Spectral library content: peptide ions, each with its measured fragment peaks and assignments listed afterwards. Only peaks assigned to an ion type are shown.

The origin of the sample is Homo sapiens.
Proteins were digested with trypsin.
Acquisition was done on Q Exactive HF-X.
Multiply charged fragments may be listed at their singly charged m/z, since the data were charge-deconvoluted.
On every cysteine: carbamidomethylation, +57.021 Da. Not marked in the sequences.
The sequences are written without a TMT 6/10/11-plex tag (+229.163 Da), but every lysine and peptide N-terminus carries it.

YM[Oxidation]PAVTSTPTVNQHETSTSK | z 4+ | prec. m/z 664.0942
101.071 -> 3.46 (immonium Q), 110.072 -> 16.85 (immonium H), 230.171 -> 54.49 (cleaved tag), 376.277 -> 12.03 (y1), 393.235 -> 15.39 (b1), 463.309 -> 8.73 (y2), 476.272 -> 5.29 (b2-CH4SO), 540.270 -> 100.00 (b2), 564.358 -> 6.39 (y3), 637.324 -> 5.14 (b3)
651.390 -> 7.62 (y4), 680.366 -> 9.19 (y10²⁺), 708.361 -> 36.43 (b4), 752.441 -> 19.57 (y5), 807.430 -> 8.55 (b5), 881.481 -> 22.28 (y6), 908.478 -> 4.07 (b6), 1018.541 -> 17.44 (y7), 1260.638 -> 8.06 (y9), 1359.717 -> 5.43 (y10)
1460.758 -> 3.63 (y11), 1540.794 -> 5.03 (y12-NH3), 1557.810 -> 13.54 (y12)
Conf.: 0.99